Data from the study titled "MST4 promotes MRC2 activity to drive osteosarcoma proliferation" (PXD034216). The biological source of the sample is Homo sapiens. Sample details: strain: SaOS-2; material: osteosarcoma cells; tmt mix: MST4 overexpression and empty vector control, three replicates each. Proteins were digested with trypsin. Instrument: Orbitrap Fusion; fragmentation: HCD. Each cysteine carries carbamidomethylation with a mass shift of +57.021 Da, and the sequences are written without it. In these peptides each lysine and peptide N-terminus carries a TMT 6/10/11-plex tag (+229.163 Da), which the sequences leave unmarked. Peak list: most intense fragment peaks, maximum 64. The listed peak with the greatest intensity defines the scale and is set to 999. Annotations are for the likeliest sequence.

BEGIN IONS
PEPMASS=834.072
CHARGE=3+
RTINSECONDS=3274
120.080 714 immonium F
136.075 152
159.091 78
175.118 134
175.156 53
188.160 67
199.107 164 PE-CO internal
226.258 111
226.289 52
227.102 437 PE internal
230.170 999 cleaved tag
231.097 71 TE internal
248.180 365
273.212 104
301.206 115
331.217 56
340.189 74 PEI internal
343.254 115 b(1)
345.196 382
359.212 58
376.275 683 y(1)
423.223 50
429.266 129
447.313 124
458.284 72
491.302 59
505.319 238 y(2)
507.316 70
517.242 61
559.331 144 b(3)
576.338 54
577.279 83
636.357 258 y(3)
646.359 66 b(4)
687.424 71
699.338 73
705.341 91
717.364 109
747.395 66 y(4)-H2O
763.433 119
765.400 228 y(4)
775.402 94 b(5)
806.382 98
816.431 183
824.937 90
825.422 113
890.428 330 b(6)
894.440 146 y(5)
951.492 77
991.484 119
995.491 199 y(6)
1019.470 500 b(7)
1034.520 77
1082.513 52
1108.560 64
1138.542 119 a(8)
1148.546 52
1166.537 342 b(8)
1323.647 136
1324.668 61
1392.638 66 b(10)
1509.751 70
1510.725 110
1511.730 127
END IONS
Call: LTDSEDEFPEITEEMEK
Reliability: confident
Runners-up: n/a
Intensity explained: 58% | Bonds covered: 14 of 16 | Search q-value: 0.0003 | Protein match: Sentrin-specific protease 1 (SENP1, Q9P0U3) | Residues: 413-429 | Protein's organism: Homo sapiens